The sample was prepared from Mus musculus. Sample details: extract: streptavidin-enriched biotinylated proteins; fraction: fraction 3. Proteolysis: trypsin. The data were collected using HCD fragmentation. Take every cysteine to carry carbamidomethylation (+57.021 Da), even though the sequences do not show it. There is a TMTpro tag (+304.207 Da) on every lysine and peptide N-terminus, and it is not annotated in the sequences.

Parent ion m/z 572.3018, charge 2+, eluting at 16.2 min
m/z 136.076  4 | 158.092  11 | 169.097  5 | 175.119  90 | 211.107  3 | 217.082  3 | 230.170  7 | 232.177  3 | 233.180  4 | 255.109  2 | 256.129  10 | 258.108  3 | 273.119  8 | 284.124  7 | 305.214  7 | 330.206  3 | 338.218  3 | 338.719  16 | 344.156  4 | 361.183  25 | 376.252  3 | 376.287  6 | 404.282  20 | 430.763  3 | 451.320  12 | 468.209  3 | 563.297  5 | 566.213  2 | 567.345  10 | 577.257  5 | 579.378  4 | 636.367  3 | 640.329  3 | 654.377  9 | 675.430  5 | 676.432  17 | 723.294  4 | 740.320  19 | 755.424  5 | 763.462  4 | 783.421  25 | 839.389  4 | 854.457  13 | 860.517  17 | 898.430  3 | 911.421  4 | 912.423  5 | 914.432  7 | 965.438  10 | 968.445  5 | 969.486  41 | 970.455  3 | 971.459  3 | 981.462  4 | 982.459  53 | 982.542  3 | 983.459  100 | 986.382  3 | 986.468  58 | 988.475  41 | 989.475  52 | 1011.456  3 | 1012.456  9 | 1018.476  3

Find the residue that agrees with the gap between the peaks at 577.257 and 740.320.
Between the peaks lies a gap of 163.063, matching tyrosine (Y), for which the residue mass is 163.063.

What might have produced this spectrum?
  VYSEADR - very high

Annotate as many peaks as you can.
175.119 (y1); 969.486 (b6); 361.183 (y3); 783.421 (b4); 404.282 (b1); 740.320 (y6); 854.457 (b5); 158.092 (y1-NH3); 567.345 (b2); 654.377 (b3); 273.119 (y2-NH3); 305.214 (tag ion); 376.287 (a1); 563.297 (prec-H2O^2+); 577.257 (y5); 755.424 (a4); 136.076 (immonium Y); 723.294 (y6-NH3); 344.156 (y3-NH3); 636.367 (b3-H2O)

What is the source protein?
Methylcrotonoyl-CoA carboxylase subunit alpha, mitochondrial (Mccc1, Q99MR8), residues 74 to 80.

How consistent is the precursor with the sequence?
Since the calculated m/z is 572.3019, the error works out to -0.2 ppm.

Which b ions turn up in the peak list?
b1, b2, b3, b4, b5 and b6.

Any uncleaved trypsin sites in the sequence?
None.